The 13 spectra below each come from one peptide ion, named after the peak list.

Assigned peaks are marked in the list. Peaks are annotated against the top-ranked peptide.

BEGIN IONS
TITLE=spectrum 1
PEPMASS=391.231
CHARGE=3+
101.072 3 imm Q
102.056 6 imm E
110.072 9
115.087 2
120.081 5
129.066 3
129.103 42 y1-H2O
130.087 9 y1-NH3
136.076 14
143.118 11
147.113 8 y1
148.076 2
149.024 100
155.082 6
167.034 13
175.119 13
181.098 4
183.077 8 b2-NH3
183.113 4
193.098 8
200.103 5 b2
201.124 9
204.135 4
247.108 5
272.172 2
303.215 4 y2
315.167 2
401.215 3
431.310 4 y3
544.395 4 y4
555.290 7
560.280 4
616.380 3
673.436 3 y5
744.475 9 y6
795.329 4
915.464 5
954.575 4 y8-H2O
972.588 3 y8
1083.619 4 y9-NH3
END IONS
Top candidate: AQEVAELKRK - very strong
Share of listed intensity explained: 32%

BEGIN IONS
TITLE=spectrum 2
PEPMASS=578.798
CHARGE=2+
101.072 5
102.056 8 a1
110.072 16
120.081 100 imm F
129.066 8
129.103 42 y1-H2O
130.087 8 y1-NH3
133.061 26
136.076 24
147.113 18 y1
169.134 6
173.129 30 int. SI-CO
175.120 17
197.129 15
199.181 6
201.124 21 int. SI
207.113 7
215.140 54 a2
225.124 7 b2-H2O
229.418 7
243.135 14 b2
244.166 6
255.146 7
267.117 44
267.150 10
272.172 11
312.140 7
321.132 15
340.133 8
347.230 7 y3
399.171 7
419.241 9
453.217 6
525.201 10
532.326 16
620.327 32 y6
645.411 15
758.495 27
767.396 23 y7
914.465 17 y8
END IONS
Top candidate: EIFFGSESIK - very strong
Share of listed intensity explained: 53%

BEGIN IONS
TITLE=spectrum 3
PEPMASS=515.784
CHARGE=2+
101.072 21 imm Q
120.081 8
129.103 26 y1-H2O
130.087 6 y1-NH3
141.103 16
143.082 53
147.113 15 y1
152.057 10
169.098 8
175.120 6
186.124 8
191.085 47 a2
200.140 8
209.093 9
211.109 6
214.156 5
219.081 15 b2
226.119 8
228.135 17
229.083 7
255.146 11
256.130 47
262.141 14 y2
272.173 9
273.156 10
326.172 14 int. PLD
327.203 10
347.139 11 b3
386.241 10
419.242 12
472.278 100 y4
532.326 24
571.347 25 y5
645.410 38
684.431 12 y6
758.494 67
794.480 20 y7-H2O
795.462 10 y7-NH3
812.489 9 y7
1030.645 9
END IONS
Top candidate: SMQIVPLDK - very strong
Share of listed intensity explained: 45%

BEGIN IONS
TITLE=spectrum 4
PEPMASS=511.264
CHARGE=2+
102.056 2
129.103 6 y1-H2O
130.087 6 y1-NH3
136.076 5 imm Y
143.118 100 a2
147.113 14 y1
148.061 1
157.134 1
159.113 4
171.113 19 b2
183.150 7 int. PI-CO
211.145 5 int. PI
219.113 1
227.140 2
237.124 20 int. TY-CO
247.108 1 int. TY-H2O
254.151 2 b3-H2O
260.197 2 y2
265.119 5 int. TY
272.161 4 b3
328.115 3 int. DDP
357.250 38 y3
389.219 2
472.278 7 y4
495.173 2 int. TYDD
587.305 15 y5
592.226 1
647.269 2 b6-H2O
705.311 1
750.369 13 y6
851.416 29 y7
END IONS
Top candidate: GITYDDPIK - very strong
Share of listed intensity explained: 95%

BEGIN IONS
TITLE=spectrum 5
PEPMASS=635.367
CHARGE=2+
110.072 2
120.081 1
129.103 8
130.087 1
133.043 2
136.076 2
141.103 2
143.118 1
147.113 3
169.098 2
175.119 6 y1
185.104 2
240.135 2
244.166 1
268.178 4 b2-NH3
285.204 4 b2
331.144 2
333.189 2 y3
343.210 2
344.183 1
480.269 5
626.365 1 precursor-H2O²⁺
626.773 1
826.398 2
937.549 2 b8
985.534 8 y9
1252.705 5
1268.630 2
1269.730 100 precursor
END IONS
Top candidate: KRPAELLEASR - strong
Share of listed intensity explained: 72%

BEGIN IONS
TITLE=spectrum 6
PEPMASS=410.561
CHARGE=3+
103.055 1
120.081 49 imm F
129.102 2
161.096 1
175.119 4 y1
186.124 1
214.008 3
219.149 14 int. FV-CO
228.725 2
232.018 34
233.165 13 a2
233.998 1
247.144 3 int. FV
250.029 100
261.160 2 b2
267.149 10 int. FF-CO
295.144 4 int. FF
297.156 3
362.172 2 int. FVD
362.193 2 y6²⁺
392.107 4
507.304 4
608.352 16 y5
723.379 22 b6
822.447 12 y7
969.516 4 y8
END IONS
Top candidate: LFFVDTGFKR - very strong
Share of listed intensity explained: 50%

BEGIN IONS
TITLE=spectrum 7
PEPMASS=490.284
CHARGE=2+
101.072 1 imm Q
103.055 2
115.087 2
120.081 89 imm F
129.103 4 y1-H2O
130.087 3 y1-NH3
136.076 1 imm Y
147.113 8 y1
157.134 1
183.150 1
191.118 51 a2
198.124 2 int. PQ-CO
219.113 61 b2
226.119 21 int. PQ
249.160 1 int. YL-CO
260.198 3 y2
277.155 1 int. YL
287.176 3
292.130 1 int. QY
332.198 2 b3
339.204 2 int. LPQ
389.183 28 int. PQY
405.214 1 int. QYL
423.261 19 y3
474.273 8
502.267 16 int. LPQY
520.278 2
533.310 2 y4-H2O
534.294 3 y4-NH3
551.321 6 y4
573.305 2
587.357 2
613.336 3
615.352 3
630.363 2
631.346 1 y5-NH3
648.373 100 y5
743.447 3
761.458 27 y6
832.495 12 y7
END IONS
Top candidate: FALPQYLK - very strong
Share of listed intensity explained: 93%

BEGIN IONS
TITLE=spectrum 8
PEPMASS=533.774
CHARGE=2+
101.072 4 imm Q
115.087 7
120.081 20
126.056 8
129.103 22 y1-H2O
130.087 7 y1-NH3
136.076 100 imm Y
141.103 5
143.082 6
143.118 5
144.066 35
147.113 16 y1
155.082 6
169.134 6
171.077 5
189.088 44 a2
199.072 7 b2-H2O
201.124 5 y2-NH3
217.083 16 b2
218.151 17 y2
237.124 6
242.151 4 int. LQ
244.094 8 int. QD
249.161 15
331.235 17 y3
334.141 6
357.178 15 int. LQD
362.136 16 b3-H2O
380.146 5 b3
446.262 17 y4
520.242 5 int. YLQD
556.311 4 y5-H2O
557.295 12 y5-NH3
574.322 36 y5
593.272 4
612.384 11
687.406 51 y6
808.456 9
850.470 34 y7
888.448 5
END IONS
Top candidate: DTYLQDLAK - very strong
Share of listed intensity explained: 75%

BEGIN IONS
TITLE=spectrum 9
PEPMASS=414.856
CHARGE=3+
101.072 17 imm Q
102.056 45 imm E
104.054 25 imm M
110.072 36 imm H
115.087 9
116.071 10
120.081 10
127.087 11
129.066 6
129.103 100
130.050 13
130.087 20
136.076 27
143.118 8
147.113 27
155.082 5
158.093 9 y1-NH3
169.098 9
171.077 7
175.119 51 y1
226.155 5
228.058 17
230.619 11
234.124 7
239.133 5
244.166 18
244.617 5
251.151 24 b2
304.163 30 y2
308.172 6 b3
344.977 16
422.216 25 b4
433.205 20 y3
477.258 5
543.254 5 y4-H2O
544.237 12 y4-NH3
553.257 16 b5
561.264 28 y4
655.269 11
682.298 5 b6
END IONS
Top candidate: LHGNMEQEER - very strong
Share of listed intensity explained: 50%

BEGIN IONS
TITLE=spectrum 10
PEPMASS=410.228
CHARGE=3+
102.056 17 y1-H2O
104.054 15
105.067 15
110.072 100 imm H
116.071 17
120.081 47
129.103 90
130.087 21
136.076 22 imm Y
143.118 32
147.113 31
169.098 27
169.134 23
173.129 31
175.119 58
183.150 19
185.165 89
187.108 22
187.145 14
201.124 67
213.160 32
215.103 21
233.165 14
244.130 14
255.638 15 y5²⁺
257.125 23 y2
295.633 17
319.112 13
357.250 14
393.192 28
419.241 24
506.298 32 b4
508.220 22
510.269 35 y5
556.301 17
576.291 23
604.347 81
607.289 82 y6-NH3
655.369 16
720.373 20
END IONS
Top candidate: KYTIVNPGVHT - strong
Share of listed intensity explained: 25%

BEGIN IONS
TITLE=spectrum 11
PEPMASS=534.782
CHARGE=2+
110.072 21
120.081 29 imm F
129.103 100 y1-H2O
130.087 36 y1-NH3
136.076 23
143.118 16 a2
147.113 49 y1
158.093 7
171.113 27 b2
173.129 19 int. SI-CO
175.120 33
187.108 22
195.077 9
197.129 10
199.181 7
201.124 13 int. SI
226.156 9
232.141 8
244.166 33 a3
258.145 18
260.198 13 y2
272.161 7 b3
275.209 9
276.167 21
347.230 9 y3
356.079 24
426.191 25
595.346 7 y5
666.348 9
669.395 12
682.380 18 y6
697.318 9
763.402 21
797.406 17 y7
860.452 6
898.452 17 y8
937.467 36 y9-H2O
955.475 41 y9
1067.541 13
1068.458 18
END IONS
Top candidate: LGTDSFTSIK - very strong
Share of listed intensity explained: 59%

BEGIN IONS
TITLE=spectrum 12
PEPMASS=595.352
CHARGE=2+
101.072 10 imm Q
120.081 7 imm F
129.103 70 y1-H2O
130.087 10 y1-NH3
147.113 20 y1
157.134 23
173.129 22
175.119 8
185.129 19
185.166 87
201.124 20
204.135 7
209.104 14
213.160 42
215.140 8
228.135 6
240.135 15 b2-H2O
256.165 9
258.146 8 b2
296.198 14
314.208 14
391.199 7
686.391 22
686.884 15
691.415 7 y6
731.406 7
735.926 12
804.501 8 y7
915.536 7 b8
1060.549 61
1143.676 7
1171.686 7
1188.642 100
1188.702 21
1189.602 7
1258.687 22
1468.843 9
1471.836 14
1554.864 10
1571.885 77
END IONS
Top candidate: EKQLFVVAQK - strong
Share of listed intensity explained: 19%

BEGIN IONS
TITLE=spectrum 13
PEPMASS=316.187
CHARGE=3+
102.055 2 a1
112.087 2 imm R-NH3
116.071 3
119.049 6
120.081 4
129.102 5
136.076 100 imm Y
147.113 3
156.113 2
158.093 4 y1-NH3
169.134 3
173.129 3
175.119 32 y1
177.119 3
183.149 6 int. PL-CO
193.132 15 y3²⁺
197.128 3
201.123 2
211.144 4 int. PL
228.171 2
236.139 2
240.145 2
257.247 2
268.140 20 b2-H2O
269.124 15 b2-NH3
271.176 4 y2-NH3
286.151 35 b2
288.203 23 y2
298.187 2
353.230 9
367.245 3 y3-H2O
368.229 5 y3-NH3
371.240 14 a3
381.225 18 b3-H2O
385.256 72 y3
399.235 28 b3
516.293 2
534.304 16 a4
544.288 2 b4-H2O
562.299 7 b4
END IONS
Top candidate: ERLYPLR - very strong
Share of listed intensity explained: 88%

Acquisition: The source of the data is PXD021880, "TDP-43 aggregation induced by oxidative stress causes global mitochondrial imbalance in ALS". Species: Mus musculus. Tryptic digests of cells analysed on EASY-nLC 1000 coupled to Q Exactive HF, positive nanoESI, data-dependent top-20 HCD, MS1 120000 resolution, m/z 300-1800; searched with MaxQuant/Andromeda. The digestion used trypsin. Recorded on Q Exactive HF. Where isotope peaks gave a fragment's charge, it was converted to its singly charged m/z.